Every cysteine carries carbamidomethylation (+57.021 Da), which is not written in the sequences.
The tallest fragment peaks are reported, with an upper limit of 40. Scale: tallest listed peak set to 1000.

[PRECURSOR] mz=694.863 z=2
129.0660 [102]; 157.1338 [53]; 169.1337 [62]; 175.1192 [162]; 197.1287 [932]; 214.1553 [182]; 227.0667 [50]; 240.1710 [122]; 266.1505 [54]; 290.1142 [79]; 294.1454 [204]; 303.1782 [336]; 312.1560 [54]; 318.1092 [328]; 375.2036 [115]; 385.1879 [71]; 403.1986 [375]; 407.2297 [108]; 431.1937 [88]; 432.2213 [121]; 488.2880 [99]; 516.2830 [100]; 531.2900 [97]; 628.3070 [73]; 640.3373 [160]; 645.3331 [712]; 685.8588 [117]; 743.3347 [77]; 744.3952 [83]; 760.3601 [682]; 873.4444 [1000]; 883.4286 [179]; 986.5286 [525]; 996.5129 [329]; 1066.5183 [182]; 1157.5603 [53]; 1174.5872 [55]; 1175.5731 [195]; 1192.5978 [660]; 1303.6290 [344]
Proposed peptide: unknown
Neutral mass: 1387.711 Da

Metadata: Sample: Borreliella burgdorferi. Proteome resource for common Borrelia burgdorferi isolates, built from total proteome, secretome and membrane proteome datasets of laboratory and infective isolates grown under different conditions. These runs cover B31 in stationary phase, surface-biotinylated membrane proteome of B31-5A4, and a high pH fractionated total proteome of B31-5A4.